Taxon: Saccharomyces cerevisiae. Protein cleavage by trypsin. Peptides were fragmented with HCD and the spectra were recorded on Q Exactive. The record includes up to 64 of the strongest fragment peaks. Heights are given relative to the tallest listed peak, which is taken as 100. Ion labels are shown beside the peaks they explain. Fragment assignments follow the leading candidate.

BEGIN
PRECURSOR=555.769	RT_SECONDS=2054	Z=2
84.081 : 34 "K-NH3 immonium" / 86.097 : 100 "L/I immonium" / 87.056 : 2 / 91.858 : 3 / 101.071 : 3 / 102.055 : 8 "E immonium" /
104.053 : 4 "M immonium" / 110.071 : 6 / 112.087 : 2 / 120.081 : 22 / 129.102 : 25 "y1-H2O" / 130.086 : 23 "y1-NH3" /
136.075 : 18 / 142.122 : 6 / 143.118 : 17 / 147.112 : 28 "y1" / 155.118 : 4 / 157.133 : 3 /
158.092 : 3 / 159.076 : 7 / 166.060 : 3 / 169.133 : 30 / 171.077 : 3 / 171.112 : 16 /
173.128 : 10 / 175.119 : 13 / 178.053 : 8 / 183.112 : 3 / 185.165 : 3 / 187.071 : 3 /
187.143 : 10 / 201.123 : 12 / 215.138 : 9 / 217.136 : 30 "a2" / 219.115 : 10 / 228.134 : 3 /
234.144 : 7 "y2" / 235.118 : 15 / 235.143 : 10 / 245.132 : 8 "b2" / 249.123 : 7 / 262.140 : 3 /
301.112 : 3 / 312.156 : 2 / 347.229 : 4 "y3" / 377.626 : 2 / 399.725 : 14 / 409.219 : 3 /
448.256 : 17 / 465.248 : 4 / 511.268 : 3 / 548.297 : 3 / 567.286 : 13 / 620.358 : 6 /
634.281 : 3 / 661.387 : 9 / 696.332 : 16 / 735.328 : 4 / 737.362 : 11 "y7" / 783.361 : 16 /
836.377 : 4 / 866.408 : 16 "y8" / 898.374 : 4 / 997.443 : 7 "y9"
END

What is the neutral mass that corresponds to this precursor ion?
Neutral mass = 2 × (m/z − 1.00728) = 1109.523 Da.

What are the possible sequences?
IMESSSELSK [confident]

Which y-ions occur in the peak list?
y1, y2, y3, y7, y8 and y9.

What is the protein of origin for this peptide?
Protein CAF40 (CAF40, P53829), residues 254 to 263.

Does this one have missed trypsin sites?
It has none.

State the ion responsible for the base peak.
m/z 86.097 corresponds to L/I immonium, i.e. the immonium ion of leucine or isoleucine.